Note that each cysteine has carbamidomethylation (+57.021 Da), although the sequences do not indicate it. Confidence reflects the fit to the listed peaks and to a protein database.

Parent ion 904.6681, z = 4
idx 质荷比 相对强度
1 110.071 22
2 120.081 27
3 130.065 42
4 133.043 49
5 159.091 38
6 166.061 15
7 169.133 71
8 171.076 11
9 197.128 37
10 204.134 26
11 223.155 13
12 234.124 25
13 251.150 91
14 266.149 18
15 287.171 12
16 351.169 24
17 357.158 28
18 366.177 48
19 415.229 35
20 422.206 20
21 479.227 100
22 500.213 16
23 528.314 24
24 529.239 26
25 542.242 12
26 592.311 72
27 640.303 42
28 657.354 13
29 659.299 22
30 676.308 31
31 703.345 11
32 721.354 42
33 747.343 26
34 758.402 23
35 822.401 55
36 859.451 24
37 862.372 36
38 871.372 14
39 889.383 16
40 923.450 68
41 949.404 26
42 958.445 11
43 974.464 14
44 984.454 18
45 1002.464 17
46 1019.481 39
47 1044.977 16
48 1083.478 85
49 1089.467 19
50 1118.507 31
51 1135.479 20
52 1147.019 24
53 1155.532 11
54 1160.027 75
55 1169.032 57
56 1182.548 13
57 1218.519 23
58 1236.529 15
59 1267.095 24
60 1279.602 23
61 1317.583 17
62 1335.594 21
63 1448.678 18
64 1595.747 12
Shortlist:
#1 LHDYFADSWTVLFSHPGDFTPVCTTELGAM[Oxidation]GK [secure]
PTMs: oxidation on M30 | Molecular formula: C164H235N39O50S2 | Mass error: -1.5 ppm | Share of listed intensity explained: 86% | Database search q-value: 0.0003 | Observed mass: 3614.643 Da | Stretches of unproven order: L1-H2, S14-D18, G31-K32
Peak assignments:
imm. H	110.071
imm. F	120.081
imm. C(cam)	133.043
imm. W	159.091
PV-CO internal	169.133
PV internal	197.128
y2	204.134
a2	223.155
b2	251.150
y3-CH4SO	287.171
y3	351.169
PVC internal	357.158
b3	366.177
y5-CH4SO	415.229
y4	422.206
y5	479.227
y6-CH4SO	528.314
b4	529.239
y10²⁺	542.242
y6	592.311
y12²⁺	640.303
y7-CH4SO	657.354
b11-H2O²⁺	659.299
b5	676.308
y7-H2O	703.345
y7	721.354
b6	747.343
y8-CH4SO	758.402
y8	822.401
y9-CH4SO	859.451
b7	862.372
y9	923.450
b8	949.404
y10-CH4SO	1019.481
b18²⁺	1044.977
y10	1083.478
b19²⁺	1118.507
b9	1135.479
b20-H2O²⁺	1160.027
b20²⁺	1169.032
y11	1182.548
b10-H2O	1218.519
b10	1236.529
b22²⁺	1267.095
y12	1279.602
b11-H2O	1317.583
b11	1335.594
b12	1448.678
b13	1595.747

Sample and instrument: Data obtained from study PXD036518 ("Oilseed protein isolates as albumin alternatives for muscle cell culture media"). The sample: organism: Brassica napus; material: rapeseed protein isolate; extract: alkaline extraction, acid precipitation, soluble at pH 7.2, ultrafiltration 3 kDa. Protein cleavage by trypsin. MS/MS on Orbitrap Exploris 480, fragmentation by HCD.